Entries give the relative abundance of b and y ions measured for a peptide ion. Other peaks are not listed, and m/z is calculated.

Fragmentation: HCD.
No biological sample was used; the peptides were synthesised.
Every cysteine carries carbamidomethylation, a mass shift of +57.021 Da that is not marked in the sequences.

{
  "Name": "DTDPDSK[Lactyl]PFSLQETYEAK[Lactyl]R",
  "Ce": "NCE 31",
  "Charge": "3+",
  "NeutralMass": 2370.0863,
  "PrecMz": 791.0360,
  "MZ": [175.119,217.082,369.693,375.235,416.172,420.217,429.162,446.272,538.233,544.189,575.315,722.359,738.378,766.841,770.886,831.337,839.426,870.944,914.460,928.389,968.468,971.973,1020.500,1075.458,1096.527,1128.537,1162.490,1209.611,1275.574,1296.643,1540.764],
  "abundance": [91.99,89.65,4.23,16.47,24.33,15.66,7.17,67.38,2.05,5.65,83.94,1.96,73.83,2.08,35.82,81.88,100.00,3.29,1.18,7.21,84.57,4.39,35.60,2.21,96.63,3.31,5.61,13.93,6.55,19.24,7.07],
  "assignment": ["y1","b2","y5(2+)","y2","b7(2+)","y6(2+)","b4","y3","b9(2+)","b5","y4","y11(2+)","y5","b13(2+)","y12(2+)","b7","y6","y13(2+)","y14(2+)","b8","y7","y15(2+)","y16(2+)","b9","y8","y18(2+)","b10","y9","b11","y10","y12"]
}

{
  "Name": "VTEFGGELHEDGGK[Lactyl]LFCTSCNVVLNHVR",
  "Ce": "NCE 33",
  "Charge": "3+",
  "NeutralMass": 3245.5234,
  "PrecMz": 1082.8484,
  "MZ": [175.119,201.123,274.187,330.166,411.246,525.289,638.373,737.442,764.849,821.391,833.404,836.510,950.553,970.463,988.496,1074.520,1099.505,1214.532,1271.554,1328.575,1528.691,1605.762,1641.776,1788.844],
  "abundance": [45.63,21.61,19.37,12.32,29.59,65.38,89.84,100.00,14.36,5.63,6.13,30.18,55.18,11.35,11.85,9.17,12.42,7.50,7.35,21.33,41.16,5.45,31.67,18.80],
  "assignment": ["y1","b2","y2","b3","y3","y4","y5","y6","b14(2+)","b15(2+)","b8","y7","y8","b9","y16(2+)","y18(2+)","b10","b11","b12","b13","b14","y13","b15","b16"]
}

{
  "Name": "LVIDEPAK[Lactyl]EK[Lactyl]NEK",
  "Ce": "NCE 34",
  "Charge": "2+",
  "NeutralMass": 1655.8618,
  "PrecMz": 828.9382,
  "MZ": [147.113,213.160,276.155,326.244,390.198,441.271,460.240,495.759,544.285,590.314,719.357,919.473,990.510,1087.563,1216.606,1331.633],
  "abundance": [9.86,100.00,4.02,2.93,16.46,11.02,3.40,2.26,26.71,28.05,32.86,18.25,12.90,84.91,11.11,17.53],
  "assignment": ["y1","b2","y2","b3","y3","b4","y6(2+)","y7(2+)","y8(2+)","y4","y5","y6","y7","y8","y9","y10"]
}

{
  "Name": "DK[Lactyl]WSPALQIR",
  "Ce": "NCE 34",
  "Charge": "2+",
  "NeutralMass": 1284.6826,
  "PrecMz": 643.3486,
  "MZ": [175.119,288.203,316.150,349.221,416.262,502.230,529.346,556.293,589.262,600.383,697.436,757.352,784.468,970.547,998.494,1111.578],
  "abundance": [14.56,6.32,70.12,6.22,9.24,18.33,5.24,1.02,7.62,4.53,87.74,0.75,88.82,100.00,1.69,1.16],
  "assignment": ["y1","y2","b2","y6(2+)","y3","b3","y4","b9(2+)","b4","y5","y6","b6","y7","y8","b8","b9"]
}

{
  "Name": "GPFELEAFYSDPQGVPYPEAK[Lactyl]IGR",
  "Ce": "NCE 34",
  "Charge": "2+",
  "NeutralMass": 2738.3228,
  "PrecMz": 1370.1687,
  "MZ": [155.081,175.119,232.140,302.150,345.224,431.193,544.277,545.341,616.378,673.319,744.356,842.473,891.425,1005.536,1102.589,1201.658,1258.679,1483.790,1598.817,1685.849,1848.913,1995.981],
  "abundance": [10.10,8.20,14.07,10.23,6.41,15.94,7.44,7.51,14.89,7.74,9.29,31.84,3.32,2.77,100.00,6.17,14.14,93.85,4.38,8.25,5.13,4.94],
  "assignment": ["b2","y1","y2","b3","y3","b4","b5","y4","y5","b6","b7","y7","b8","y8","y9","y10","y11","y13","y14","y15","y16","y17"]
}

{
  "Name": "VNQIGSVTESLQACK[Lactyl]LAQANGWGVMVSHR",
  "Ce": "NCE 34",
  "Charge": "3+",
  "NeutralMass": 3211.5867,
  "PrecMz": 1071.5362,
  "MZ": [175.119,214.119,312.178,315.163,342.177,393.208,399.210,455.261,498.278,512.283,629.319,728.387,785.409,971.488,1028.509,1557.266],
  "abundance": [54.20,42.77,12.54,8.61,99.90,9.97,46.02,12.46,28.05,13.54,40.77,10.64,49.61,15.92,100.00,9.58],
  "assignment": ["y1","b2","y2","y5(2+)","b3","y7(2+)","y3","b4","y4","b5","y5","y6","y7","y8","y9","y28(2+)"]
}

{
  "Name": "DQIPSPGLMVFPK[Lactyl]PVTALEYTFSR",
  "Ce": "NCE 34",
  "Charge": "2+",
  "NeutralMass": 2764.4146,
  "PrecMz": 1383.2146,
  "MZ": [175.119,244.093,262.151,357.177,409.219,454.230,510.267,541.262,673.330,695.336,742.393,790.413,790.920,802.373,808.420,864.454,915.457,939.460,986.494,1038.529,1087.542,1113.087,1128.585,1156.603,1185.597,1186.610,1205.130,1283.663,1483.779,1580.832,1727.900,1826.969,1958.009],
  "abundance": [5.03,62.65,3.83,9.09,4.04,1.24,6.13,0.45,16.36,2.10,0.93,1.38,2.50,5.78,2.55,2.18,6.63,2.30,6.68,2.16,12.34,1.28,0.51,0.32,1.44,2.98,0.75,50.24,5.98,100.00,41.14,13.34,8.00],
  "assignment": ["y1","b2","y2","b3","y3","b4","y4","b5","y5","b7","y12(2+)","b14(2+)","y13(2+)","y6","b8","y14(2+)","y7","b9","y8","b10","y9","y19(2+)","b20(2+)","y20(2+)","b11","y10","y21(2+)","y11","y12","y13","y14","y15","y16"]
}

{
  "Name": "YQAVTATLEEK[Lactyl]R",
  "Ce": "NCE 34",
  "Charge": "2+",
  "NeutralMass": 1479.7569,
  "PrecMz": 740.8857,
  "MZ": [175.119,292.129,363.166,375.235,462.235,504.278,633.320,634.320,746.404,847.452,848.451,918.489,1019.537,1118.605,1189.642],
  "abundance": [16.48,68.26,52.49,12.60,3.54,9.02,11.41,2.67,14.25,29.32,9.21,30.96,100.00,43.55,96.73],
  "assignment": ["y1","b2","b3","y2","b4","y3","y4","b6","y5","y6","b8","y7","y8","y9","y10"]
}

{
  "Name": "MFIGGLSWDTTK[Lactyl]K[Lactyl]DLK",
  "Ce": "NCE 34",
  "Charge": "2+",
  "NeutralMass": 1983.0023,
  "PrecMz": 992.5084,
  "MZ": [147.113,260.197,279.116,375.224,575.340,775.456,977.551,1092.578,1278.658,1365.690],
  "abundance": [98.73,51.42,100.00,22.51,54.30,32.79,34.86,49.05,24.27,47.07],
  "assignment": ["y1","y2","b2","y3","y4","y5","y7","y8","y9","y10"]
}

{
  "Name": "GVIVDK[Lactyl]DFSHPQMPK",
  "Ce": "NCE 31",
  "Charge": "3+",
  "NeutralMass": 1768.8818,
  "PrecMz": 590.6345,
  "MZ": [147.113,244.166,270.181,300.662,369.192,369.250,375.206,473.748,484.277,486.242,503.265,517.264,543.755,600.317,634.320,643.814,701.327,737.376,750.861,807.403,812.395,824.408,971.477,1086.504,1267.632,1286.620,1401.647],
  "abundance": [22.14,100.00,40.62,3.24,8.11,3.61,24.26,0.89,0.99,4.43,0.75,26.42,4.90,69.48,19.59,29.52,66.36,17.18,80.42,14.37,5.14,13.68,15.32,23.94,0.91,4.94,4.17],
  "assignment": ["y1","y2","b3","y5(2+)","y6(2+)","b4","y3","b8(2+)","b5","y8(2+)","y4","b9(2+)","y9(2+)","y5","b11(2+)","y10(2+)","y11(2+)","y6","y12(2+)","y13(2+)","b14(2+)","y7","y8","y9","b11","y10","y11"]
}

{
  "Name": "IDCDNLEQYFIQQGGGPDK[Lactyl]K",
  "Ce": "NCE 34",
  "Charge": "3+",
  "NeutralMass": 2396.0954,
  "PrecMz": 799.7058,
  "MZ": [147.113,229.118,308.669,347.229,462.256,559.309,616.330,673.352,730.373,858.432,890.449,947.471,986.490,1099.574,1246.643],
  "abundance": [49.56,19.58,3.97,84.13,4.88,33.91,28.61,29.76,100.00,26.15,9.99,5.30,23.10,19.51,11.15],
  "assignment": ["y1","b2","y5(2+)","y2","y3","y4","y5","y6","y7","y8","y15(2+)","y16(2+)","y9","y10","y11"]
}

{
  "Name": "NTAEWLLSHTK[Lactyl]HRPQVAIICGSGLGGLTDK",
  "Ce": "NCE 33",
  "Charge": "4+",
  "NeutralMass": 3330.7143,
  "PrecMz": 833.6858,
  "MZ": [147.113,216.098,262.140,287.135,352.203,363.187,416.178,476.271,533.293,590.314,602.257,681.357,703.398,715.341,719.052,760.420,823.924,828.425,835.439,843.448,847.452,904.473,952.824,986.013,990.028,1021.532,1078.074,1134.616,1243.142],
  "abundance": [18.01,56.01,14.59,12.52,3.07,30.69,10.90,5.27,14.62,92.68,5.92,13.85,17.99,3.86,4.64,49.46,5.85,5.80,4.43,5.55,25.05,86.91,3.32,6.76,4.35,75.63,100.00,44.12,8.51],
  "assignment": ["y1","b2","y2","b3","y7(2+)","y3","b4","y4","y5","y6","b5","y14(2+)","y7","b6","b18(3+)","y8","b13(2+)","b7","y23(3+)","y17(2+)","y9","y10","b26(3+)","b16(2+)","y19(2+)","b17(2+)","b18(2+)","b19(2+)","b21(2+)"]
}

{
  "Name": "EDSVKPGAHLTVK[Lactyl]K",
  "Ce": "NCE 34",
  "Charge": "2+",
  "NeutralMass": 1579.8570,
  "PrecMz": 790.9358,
  "MZ": [147.113,245.077,332.109,347.229,431.177,446.297,461.225,511.803,517.767,547.345,568.291,575.851,617.825,625.385,656.325,660.429,668.901,717.883,726.414,784.384,797.488,868.525,921.442,925.547,1022.599,1034.526,1135.574,1150.694,1234.643,1434.759],
  "abundance": [5.81,12.27,36.45,38.89,5.16,7.77,4.81,8.56,2.46,14.42,5.12,14.04,0.93,1.52,1.66,7.08,6.88,3.67,2.54,1.91,5.93,2.45,3.33,6.16,100.00,3.69,3.21,13.87,8.36,1.82],
  "assignment": ["y1","b2","b3","y2","b4","y3","b9(2+)","y9(2+)","b10(2+)","y4","b11(2+)","y10(2+)","b12(2+)","y11(2+)","b6","y5","y12(2+)","b13(2+)","y13(2+)","b8","y6","y7","b9","y8","y9","b10","b11","y10","b12","b13"]
}